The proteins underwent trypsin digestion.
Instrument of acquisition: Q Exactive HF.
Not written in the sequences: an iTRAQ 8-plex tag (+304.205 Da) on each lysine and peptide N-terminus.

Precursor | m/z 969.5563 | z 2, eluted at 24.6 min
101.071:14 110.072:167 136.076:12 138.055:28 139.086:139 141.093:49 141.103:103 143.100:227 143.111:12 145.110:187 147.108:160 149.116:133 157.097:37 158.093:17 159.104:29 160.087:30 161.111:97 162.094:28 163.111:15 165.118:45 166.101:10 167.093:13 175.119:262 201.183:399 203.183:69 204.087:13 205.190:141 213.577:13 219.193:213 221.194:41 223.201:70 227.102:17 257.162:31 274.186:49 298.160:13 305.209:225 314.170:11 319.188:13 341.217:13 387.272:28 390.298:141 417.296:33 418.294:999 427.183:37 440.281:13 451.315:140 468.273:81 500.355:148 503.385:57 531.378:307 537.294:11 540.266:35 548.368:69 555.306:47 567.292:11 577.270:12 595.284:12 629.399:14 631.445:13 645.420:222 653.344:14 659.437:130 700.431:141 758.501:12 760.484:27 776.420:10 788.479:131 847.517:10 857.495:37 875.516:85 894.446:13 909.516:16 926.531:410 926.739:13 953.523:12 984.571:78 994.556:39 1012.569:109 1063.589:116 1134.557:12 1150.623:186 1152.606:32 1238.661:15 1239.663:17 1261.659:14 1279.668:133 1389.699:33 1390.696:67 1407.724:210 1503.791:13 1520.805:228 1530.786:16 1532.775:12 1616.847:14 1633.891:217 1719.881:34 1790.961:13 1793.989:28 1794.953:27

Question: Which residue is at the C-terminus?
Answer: Arginine (R).

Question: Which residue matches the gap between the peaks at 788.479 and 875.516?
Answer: The spacing comes out at 87.037. That corresponds to serine (S), residue mass 87.032.

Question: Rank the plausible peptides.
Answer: LIQESHPEAELIVR, probability 0.90

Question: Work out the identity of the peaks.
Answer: 101.071 Imm-Q | 110.072 Imm-H | 158.093 y1-NH3 | 175.119 y1 | 227.102 int(PE) | 257.162 y2-NH3 | 274.186 y2 | 314.170 int(AEL) | 387.272 y3 | 390.298 a1 | 418.294 b1 | 427.183 int(PEAE) | 500.355 y4 | 503.385 a2 | 531.378 b2 | 540.266 int(PEAEL) | 555.306 b7++ | 567.292 y10-NH3++ | 629.399 y5 | 631.445 a3 | 659.437 b3 | 700.431 y6 | 760.484 a4 | 776.420 b11++ | 788.479 b4 | 847.517 a5 | 857.495 b5-H2O | 875.516 b5 | 909.516 y8-NH3 | 926.531 y8 | 984.571 a6 | 994.556 b6-H2O | 1012.569 b6 | 1063.589 y9 | 1150.623 y10 | 1238.661 b8 | 1239.663 b8 13C | 1261.659 y11-H2O | 1279.668 y11 | 1389.699 y12-H2O | 1390.696 y12-NH3 | 1407.724 y12 | 1503.791 y13-NH3 | 1520.805 y13

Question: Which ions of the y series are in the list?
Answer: y1, y2, y3, y4, y5, y6, y8, y9, y10, y11, y12 and y13.

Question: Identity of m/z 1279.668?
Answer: The peak at m/z 1279.668 is the ion y11, which here means the last 11 residues (ESHPEAELIVR), charge 1+.

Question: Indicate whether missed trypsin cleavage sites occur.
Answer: None.